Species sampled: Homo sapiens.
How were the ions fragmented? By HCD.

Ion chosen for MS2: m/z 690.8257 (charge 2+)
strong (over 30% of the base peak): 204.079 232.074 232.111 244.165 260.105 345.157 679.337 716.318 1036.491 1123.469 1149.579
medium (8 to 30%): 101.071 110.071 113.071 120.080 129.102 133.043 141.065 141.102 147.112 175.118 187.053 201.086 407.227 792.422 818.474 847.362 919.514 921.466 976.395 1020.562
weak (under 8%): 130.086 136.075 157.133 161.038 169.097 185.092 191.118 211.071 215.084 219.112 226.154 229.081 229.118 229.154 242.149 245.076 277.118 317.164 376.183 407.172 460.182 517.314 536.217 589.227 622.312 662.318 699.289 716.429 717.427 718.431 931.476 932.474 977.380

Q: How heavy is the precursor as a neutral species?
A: 1379.637 Da, obtained as 2 × (m/z − 1.00728).

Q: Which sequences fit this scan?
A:
1. C[Carbamidomethyl]AIDELGTNYPK (99%)

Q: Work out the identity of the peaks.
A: {"y1-H2O": 129.10, "y1-NH3": 130.09, "a1": 133.04, "Y immonium": 136.08, "y1": 147.11, "a2": 204.08, "y2-H2O": 226.15, "int ID": 229.12, "b2": 232.07, "y2": 244.17, "int DE": 245.08, "a3": 317.16, "b3": 345.16, "y3": 407.23, "b4": 460.18, "b5": 589.23, "y5": 622.31, "y6": 679.34, "y7": 792.42, "y8": 921.47, "y9": 1036.49, "y10": 1149.58}
Likely also present: C[Carbamidomethyl]VFEMPNENDK (2+, m/z 691.79): b2 260.11, y3 376.18, b3 407.17, b4 536.22, y6 716.32, y7 847.36, y8 976.40, y9 1123.47